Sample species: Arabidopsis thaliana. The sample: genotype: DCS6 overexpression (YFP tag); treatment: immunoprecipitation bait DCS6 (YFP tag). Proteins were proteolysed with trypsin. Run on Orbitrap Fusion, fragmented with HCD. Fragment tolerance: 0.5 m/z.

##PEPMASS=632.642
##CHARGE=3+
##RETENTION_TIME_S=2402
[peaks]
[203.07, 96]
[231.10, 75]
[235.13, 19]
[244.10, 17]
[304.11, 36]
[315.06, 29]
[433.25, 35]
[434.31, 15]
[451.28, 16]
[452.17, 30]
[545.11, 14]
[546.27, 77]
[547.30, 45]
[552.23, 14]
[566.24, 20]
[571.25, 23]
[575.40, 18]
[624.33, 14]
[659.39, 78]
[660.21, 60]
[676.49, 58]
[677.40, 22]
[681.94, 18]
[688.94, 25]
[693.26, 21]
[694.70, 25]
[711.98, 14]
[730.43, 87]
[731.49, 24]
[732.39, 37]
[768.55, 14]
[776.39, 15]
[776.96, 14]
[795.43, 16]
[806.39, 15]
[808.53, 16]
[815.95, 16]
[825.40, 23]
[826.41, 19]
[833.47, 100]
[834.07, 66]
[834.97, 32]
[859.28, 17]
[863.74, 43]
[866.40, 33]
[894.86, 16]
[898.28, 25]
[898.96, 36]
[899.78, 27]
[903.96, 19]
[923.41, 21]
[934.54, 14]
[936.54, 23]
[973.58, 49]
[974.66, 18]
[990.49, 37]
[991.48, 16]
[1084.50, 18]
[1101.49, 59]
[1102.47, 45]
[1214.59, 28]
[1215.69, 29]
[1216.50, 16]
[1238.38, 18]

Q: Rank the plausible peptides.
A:
  TENEAHIQNEALLEER, probability 99%

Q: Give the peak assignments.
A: a2 203.07 | b2 231.10 | y2 304.11 | y3 433.25 | b5 545.11 | y4 546.27 | y5 659.39 | y11++ 676.49 | y12++ 711.98 | y6 730.43 | y6 isotope 731.49 | b13++ 732.39 | y13++ 776.39 | b7 795.43 | y14++ 833.47 | y15++ 898.28 | b8 923.41 | y8 973.58 | y8 isotope 974.66 | y9-NH3 1084.50 | y9 1101.49 | y9 isotope 1102.47 | y10 1214.59

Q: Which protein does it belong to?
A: (thale cress) hypothetical protein (AT9943_LOCUS8862, A0A7G2EFB2), residues 177 to 192 (other genes whose proteins hold it: 3).

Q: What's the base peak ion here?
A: m/z 833.47 represents y14++, namely the last 14 residues (NEAHIQNEALLEER), charge 2+.

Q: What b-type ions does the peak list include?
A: b2, b5, b7, b8 and b13.

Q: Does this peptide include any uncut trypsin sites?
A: Count: 0.